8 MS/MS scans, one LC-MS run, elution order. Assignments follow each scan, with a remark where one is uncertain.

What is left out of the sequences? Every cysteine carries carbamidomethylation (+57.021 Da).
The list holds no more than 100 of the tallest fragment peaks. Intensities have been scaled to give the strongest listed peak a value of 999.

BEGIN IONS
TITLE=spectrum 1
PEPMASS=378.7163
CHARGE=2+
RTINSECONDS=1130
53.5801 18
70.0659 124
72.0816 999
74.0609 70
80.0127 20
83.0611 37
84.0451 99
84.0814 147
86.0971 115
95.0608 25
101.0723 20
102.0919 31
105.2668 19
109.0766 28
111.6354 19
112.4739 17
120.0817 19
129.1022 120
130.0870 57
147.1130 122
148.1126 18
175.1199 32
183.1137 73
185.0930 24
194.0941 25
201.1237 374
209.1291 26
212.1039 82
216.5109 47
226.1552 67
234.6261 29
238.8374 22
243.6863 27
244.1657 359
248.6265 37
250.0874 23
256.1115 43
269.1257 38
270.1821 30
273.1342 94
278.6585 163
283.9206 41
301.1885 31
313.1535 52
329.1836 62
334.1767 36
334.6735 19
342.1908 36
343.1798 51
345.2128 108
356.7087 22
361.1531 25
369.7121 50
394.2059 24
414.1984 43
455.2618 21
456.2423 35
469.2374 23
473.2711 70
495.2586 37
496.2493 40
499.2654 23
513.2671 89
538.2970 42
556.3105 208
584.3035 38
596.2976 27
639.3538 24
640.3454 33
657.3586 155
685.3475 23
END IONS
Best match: KETPGPK 35%; else anything else 65%
Measured neutral mass: 755.418 Da
Fragment annotation: 70.0659 (Imm-P), 74.0609 (Imm-T), 84.0451 (Imm-E-H2O), 84.0814 (Imm-K-NH3), 129.1022 (y1-H2O), 130.0870 (y1-NH3), 147.1130 (y1), 226.1552 (y2-H2O), 244.1657 (y2), 248.6265 (b5-NH3 2+), 301.1885 (y3), 369.7121 (parent-H2O 2+), 456.2423 (b4), 495.2586 (b5-H2O), 513.2671 (b5)

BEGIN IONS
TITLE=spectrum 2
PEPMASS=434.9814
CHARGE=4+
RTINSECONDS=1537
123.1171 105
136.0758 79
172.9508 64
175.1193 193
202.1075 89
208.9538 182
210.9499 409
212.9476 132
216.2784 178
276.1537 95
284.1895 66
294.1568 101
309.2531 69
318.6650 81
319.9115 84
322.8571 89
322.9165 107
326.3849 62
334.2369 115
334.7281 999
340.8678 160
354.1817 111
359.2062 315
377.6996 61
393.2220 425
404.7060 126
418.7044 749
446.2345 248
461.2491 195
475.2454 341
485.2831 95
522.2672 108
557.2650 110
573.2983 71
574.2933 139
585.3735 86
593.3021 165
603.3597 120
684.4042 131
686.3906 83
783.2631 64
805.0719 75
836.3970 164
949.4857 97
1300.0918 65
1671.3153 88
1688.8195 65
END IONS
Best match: ARVDHGAEIITQSPSR 99%
Molecular formula: C72H121N25O25; Calculated monoisotopic mass: 1735.8965 Da; Cleavages seen: 8 of 15; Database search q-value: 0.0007; Taxon: Mus musculus; Measured neutral mass: 1735.896 Da
Fragment annotation: 175.1193 (y1), 318.6650 (b6 2+), 354.1817 (b7 2+), 359.2062 (y3), 418.7044 (b8 2+), 446.2345 (y4), 475.2454 (b9 2+), 557.2650 (y5-NH3), 573.2983 (b11-H2O 2+), 574.2933 (y5), 836.3970 (b8), 949.4857 (b9)

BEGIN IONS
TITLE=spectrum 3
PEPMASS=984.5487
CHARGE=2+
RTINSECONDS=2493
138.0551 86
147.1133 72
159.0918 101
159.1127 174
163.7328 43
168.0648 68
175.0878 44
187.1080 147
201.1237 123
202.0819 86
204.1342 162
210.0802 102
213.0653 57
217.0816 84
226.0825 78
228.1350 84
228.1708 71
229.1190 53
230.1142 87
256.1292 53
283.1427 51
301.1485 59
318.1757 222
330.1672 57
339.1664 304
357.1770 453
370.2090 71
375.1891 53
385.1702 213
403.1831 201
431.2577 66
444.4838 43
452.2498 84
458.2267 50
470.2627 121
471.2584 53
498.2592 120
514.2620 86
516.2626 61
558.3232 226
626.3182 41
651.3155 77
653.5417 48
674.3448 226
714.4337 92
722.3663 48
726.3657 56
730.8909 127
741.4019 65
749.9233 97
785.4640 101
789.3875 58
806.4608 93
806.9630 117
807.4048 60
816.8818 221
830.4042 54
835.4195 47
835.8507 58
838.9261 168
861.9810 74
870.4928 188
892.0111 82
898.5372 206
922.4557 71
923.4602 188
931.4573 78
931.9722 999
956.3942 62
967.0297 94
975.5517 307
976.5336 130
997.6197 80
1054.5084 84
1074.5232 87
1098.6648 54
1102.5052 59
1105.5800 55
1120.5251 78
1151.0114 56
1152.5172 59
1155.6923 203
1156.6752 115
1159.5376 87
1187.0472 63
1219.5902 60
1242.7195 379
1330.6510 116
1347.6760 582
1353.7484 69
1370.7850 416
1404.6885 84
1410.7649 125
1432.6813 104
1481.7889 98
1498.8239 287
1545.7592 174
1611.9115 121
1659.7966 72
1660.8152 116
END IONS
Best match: EVQLQQSGTVLARPGASVK 99%
Molecular formula: C84H146N26O28; Calculated monoisotopic mass: 1967.0800 Da; Cleavages seen: 13 of 18; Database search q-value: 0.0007; Taxon: Mus musculus; Measured neutral mass: 1967.083 Da
Fragment annotation: 147.1133 (y1), 201.1237 (a2), 228.1708 (y2-H2O), 229.1190 (b2), 339.1664 (b3-H2O), 357.1770 (b3), 370.2090 (int(QLQ)), 452.2498 (b4-H2O), 470.2627 (b4), 558.3232 (y6), 714.4337 (y7), 726.3657 (b6), 741.4019 (y15-NH3 2+), 749.9233 (y15 2+), 785.4640 (y8), 806.4608 (y16 2+), 806.9630 (y16 2+ isotope), 861.9810 (y17-NH3 2+), 870.4928 (y17 2+), 898.5372 (y9), 975.5517 (parent-H2O 2+), 997.6197 (y10), 1098.6648 (y11), 1155.6923 (y12), 1242.7195 (y13), 1353.7484 (y14-NH3), 1370.7850 (y14), 1410.7649 (b13), 1481.7889 (y15-NH3), 1498.8239 (y15), 1611.9115 (y16)

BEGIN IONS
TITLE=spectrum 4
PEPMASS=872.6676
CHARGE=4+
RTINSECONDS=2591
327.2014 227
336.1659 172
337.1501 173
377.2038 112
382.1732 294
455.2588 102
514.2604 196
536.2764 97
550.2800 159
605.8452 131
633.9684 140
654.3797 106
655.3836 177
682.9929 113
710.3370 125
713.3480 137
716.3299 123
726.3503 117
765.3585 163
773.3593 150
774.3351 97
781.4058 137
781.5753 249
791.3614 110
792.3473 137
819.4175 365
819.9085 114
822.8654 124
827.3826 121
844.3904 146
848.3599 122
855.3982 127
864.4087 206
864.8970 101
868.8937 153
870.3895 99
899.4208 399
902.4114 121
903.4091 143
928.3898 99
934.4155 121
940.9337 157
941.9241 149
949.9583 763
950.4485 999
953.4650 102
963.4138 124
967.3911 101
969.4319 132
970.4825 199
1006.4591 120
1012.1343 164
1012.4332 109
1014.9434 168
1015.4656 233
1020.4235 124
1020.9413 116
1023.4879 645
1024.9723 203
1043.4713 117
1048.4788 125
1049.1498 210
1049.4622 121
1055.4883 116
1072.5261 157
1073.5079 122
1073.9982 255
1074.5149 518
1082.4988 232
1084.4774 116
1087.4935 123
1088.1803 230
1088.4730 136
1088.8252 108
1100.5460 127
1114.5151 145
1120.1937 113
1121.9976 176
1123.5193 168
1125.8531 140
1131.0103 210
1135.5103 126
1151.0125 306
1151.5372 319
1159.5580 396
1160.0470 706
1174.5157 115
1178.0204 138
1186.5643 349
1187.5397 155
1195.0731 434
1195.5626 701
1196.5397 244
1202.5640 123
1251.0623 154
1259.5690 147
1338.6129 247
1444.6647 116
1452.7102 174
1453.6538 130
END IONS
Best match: LNVQKSNWEAGNTFTCSVLHEGLHNHHTEK 99%
Molecular formula: C150H227N47O48S; Calculated monoisotopic mass: 3486.6487 Da; Cleavages seen: 22 of 29; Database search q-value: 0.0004; Measured neutral mass: 3486.641 Da
Fragment annotation: 327.2014 (b3), 377.2038 (y3), 455.2588 (b4), 514.2604 (y4), 550.2800 (b9 2+), 713.3480 (b13-NH3 2+), 716.3299 (y18 3+), 726.3503 (y12 2+), 765.3585 (y6), 773.3593 (y20 3+), 819.4175 (y14 2+), 844.3904 (y29 4+), 899.4208 (y15 2+), 902.4114 (y7), 940.9337 (y16-H2O 2+), 949.9583 (y16 2+), 953.4650 (b8-NH3), 969.4319 (b17 2+), 1023.4879 (y17 2+), 1055.4883 (y9-NH3), 1072.5261 (y9), 1073.9982 (y18 2+), 1087.4935 (y28 3+), 1114.5151 (b29 3+), 1121.9976 (y19-H2O 2+), 1131.0103 (y19 2+), 1135.5103 (b20-NH3 2+), 1151.0125 (y20-NH3 2+), 1159.5580 (y20 2+), 1186.5643 (y21-NH3 2+), 1195.0731 (y21 2+), 1251.0623 (y22-NH3 2+), 1259.5690 (y22 2+), 1338.6129 (y11), 1444.6647 (y25-NH3 2+)

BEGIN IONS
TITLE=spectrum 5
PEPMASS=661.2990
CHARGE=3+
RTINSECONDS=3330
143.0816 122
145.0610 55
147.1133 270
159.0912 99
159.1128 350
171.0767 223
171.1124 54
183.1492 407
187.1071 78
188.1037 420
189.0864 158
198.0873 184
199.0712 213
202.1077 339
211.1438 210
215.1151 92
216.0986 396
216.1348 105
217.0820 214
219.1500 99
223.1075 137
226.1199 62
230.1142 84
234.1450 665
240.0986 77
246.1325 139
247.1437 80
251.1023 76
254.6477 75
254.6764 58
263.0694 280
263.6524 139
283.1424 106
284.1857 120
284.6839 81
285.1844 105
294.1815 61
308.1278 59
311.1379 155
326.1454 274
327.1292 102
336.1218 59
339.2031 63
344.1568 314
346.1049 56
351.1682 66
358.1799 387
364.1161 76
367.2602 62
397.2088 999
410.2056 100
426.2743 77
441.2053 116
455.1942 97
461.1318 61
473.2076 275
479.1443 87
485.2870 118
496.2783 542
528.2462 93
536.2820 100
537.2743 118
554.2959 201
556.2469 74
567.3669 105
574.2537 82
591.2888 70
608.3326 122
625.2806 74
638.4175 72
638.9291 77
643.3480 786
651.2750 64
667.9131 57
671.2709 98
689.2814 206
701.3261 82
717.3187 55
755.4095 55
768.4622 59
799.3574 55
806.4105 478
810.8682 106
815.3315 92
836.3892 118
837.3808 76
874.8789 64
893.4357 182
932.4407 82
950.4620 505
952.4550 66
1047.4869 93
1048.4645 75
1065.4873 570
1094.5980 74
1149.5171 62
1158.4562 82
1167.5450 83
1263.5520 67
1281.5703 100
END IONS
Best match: NTQPIM[Oxidation]DTDGSYFVYSK 99%
Molecular formula: C87H128N20O31S; Calculated monoisotopic mass: 1980.8775 Da; Cleavages seen: 14 of 16; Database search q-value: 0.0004; Measured neutral mass: 1980.875 Da
Fragment annotation: 145.0610 (int(GS)), 147.1133 (y1), 183.1492 (int(PI-CO)), 188.1037 (a2), 189.0864 (int(DT-CO)), 198.0873 (b2-H2O), 199.0712 (b2-NH3), 211.1438 (int(PI)), 216.0986 (b2), 216.1348 (y2-H2O), 217.0820 (int(DT)), 219.1500 (int(FV-CO)), 223.1075 (int(SY-CO)), 226.1199 (int(QP)), 230.1142 (int(TQ)), 234.1450 (y2), 247.1437 (int(FV)), 251.1023 (int(SY)), 263.0694 (int(M[Oxidation]D)), 283.1424 (int(YF-CO)), 311.1379 (int(YF)), 326.1454 (b3-H2O), 327.1292 (b3-NH3), 339.2031 (int(QPI)), 344.1568 (b3), 346.1049 (int(M[Oxidation]DT-H2O)), 358.1799 (int(PIM[Oxidation])), 364.1161 (int(M[Oxidation]DT)), 397.2088 (y3), 410.2056 (int(YFV)), 441.2053 (b4), 455.1942 (int(GSYF)), 473.2076 (int(PIM[Oxidation]D)), 479.1443 (int(M[Oxidation]DTD)), 496.2783 (y4), 536.2820 (b5-H2O), 537.2743 (b5-NH3), 554.2959 (b5), 574.2537 (int(PIM[Oxidation]DT)), 643.3480 (y5), 689.2814 (int(PIM[Oxidation]DTD)), 701.3261 (b6), 806.4105 (y6), 810.8682 (y14-H2O 2+), 893.4357 (y7), 932.4407 (y8-H2O), 950.4620 (y8), 1047.4869 (y9-H2O), 1048.4645 (y9-NH3), 1065.4873 (y9), 1149.5171 (y10-NH3), 1263.5520 (y11-H2O), 1281.5703 (y11)

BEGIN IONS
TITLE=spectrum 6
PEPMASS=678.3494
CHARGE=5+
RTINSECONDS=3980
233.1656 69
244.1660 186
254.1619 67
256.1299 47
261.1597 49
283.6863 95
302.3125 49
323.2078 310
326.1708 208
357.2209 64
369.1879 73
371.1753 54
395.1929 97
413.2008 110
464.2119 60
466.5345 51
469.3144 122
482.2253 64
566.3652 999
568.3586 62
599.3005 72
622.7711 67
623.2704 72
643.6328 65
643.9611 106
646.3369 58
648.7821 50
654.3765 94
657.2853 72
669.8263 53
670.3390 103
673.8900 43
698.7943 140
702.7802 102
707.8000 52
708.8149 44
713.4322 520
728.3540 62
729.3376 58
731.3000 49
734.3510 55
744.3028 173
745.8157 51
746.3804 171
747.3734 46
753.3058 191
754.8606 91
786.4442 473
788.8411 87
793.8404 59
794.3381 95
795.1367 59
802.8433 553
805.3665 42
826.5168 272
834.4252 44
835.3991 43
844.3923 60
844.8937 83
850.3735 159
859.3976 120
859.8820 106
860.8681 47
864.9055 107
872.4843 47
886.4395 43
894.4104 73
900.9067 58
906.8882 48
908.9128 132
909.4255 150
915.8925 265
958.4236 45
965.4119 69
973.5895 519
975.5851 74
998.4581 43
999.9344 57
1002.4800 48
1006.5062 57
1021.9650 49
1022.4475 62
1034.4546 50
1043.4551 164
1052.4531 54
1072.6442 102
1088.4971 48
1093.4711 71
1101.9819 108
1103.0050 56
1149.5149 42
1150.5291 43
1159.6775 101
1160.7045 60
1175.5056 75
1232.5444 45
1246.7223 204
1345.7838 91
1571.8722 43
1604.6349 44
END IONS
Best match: IVPRDCGCKPCICTVPEVSSVFIFPPKPK 99%
Molecular formula: C151H243N39O41S4; Calculated monoisotopic mass: 3386.7012 Da; Cleavages seen: 14 of 28; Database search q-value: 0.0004; Measured neutral mass: 3386.711 Da
Fragment annotation: 244.1660 (y2), 283.6863 (y5 2+), 323.2078 (int(PPK)), 326.1708 (int(VPE)), 357.2209 (y6 2+), 369.1879 (int(PRD)), 371.1753 (int(PCI)), 395.1929 (b10 3+), 413.2008 (int(PEVS)), 469.3144 (y4), 566.3652 (y5), 599.3005 (int(PEVSSV)), 713.4322 (y6), 786.4442 (y14 2+), 826.5168 (y7), 850.3735 (b14-H2O 2+), 859.3976 (b14 2+), 908.9128 (b15 2+), 958.4236 (b8), 973.5895 (y8), 1021.9650 (b17 2+), 1072.6442 (y9), 1149.5149 (b20-H2O 2+), 1159.6775 (y10), 1246.7223 (y11), 1345.7838 (y12), 1571.8722 (y14)

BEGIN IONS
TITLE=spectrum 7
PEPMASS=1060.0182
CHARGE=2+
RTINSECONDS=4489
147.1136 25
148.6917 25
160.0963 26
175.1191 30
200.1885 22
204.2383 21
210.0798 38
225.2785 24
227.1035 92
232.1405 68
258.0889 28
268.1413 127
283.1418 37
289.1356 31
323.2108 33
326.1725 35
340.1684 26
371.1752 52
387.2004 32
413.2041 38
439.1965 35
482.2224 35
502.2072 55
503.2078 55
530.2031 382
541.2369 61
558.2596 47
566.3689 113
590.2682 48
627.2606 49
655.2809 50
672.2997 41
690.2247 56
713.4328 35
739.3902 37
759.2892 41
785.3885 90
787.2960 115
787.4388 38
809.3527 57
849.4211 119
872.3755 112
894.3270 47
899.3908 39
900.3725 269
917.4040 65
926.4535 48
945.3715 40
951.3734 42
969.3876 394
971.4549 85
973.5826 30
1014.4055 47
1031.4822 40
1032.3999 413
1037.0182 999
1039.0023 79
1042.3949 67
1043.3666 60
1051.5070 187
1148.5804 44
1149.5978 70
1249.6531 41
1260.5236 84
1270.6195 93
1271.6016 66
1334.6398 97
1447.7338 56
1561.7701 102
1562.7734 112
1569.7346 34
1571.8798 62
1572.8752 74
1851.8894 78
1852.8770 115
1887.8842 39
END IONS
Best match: [Gln->pyro-Glu]-QRPGQGLEWIGEINPNDGR 99%
Molecular formula: C91H139N29O30; Calculated monoisotopic mass: 2118.0243 Da; Cleavages seen: 8 of 18; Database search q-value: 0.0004; Taxon: Mus musculus; Measured neutral mass: 2118.022 Da
Fragment annotation: 175.1191 (y1), 232.1405 (y2), 268.1413 (b2), 283.1418 (int(PGQ)), 541.2369 (y5-NH3), 558.2596 (y5), 590.2682 (b6-NH3), 655.2809 (y6-NH3), 672.2997 (y6), 785.3885 (y7), 849.4211 (b8), 926.4535 (y17 2+), 971.4549 (y9), 1051.5070 (parent-NH3 2+), 1148.5804 (b10), 1270.6195 (y11), 1334.6398 (b12), 1447.7338 (b13), 1561.7701 (b14), 1562.7734 (b14 isotope), 1851.8894 (y17), 1852.8770 (y17 isotope), 1887.8842 (b17)

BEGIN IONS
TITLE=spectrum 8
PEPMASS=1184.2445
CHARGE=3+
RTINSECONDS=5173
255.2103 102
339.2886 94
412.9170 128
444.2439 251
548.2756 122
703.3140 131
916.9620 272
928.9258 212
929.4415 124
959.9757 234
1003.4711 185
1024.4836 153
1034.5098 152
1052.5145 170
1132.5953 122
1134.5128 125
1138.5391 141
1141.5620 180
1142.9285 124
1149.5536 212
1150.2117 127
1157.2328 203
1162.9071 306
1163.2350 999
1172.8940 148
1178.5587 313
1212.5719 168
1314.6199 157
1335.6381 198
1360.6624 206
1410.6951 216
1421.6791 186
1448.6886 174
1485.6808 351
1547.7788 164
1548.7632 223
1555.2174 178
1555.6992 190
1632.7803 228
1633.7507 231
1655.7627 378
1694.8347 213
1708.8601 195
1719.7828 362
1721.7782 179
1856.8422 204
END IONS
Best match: KLSDQCTGLQGFLVFHSFGGGTGSGFTSLLM[Oxidation]ER 90%
Molecular formula: C156H240N42O49S2; Calculated monoisotopic mass: 3549.7021 Da; Cleavages seen: 10 of 32; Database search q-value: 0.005; Taxon: Mus musculus; Measured neutral mass: 3549.712 Da
Fragment annotation: 444.2439 (b4), 928.9258 (y18 2+), 959.9757 (b17 2+), 1003.4711 (b9), 1024.4836 (b18-H2O 2+), 1052.5145 (y9-NH3), 1138.5391 (y10-H2O), 1178.5587 (parent-NH3 3+), 1314.6199 (y12), 1335.6381 (b12), 1448.6886 (b13), 1485.6808 (y15), 1547.7788 (b14), 1632.7803 (y16), 1694.8347 (b15), 1719.7828 (y17), 1856.8422 (y18)

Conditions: Species of origin: Mus musculus. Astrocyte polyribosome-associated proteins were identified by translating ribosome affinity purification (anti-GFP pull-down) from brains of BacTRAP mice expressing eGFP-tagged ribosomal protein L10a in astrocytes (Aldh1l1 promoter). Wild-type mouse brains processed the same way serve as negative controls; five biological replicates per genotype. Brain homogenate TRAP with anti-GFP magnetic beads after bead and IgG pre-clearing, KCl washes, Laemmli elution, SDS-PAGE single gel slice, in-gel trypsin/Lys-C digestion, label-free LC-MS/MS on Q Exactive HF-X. Protease used: trypsin. The fragmentation method was HCD.